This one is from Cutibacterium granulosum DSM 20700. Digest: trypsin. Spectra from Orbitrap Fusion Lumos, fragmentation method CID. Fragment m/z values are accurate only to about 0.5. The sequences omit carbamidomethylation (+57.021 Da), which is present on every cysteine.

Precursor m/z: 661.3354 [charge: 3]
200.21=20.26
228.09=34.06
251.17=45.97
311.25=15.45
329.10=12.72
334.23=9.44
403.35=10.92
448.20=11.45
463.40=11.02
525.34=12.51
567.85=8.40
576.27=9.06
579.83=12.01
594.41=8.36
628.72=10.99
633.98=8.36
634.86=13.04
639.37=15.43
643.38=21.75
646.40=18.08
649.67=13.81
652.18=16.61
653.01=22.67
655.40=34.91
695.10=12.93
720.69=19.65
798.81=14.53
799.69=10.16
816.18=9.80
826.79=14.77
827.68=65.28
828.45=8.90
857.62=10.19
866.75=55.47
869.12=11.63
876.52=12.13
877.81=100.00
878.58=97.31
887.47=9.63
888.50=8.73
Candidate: LHTELGFPTVTM(ox)HVNNR, 99%
Elemental formula: C86H136N26O26S | Precursor error: +0.2 ppm | Matched intensity: 27% | Cleavages seen: 7 of 16 | Neutral mass: 1980.984 Da | Order not fixed by the main ion series: L1-H2, E4-L5, G6-P8, T9-V10, T11-M12, H13-V14, N15-R17
Ion assignments: 403.35 (y3), 639.37 (y5), 887.47 (y7), 695.10 (y12 2+), 816.18 (y14 2+), 866.75 (y15 2+), 251.17 (b2), 594.41 (b5), 448.20 (b8 2+), 334.23 (b3-H2O), 576.27 (b5-H2O), 655.40 (precursor-H2O 3+)